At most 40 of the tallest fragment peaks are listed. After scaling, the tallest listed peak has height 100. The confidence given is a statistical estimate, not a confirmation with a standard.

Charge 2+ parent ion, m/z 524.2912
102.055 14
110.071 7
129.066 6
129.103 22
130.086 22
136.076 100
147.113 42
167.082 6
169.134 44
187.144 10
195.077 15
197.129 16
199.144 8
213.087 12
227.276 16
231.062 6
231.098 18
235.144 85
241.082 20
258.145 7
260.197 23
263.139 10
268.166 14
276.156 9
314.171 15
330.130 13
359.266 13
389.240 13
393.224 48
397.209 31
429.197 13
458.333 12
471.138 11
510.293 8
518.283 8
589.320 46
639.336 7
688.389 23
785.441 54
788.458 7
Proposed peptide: YVPVAEIEK (prob. 99%)
Calculated mass: 1046.5648 Da | Cleavages seen: 7 of 8 | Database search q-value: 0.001 | Precursor neutral mass: 1046.568 Da | Termini: one end was not made by the enzyme | Residues the ladder does not order: Y1-V2
Peak labels:
102.055 → imm E
129.103 → y1-H2O
130.086 → y1-NH3
136.076 → imm Y
147.113 → y1
169.134 → int(VP-CO)
197.129 → int(VP)
235.144 → a2
258.145 → y2-H2O
263.139 → b2
268.166 → int(PVA)
276.156 → y2
314.171 → int(AEI)
389.240 → y3
393.224 → y7++
397.209 → int(PVAE)
510.293 → int(PVAEI)
518.283 → y4
589.320 → y5
639.336 → int(PVAEIE)
688.389 → y6
785.441 → y7

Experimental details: Peptides were produced with trypsin as the protease. Peptide fragmentation: HCD.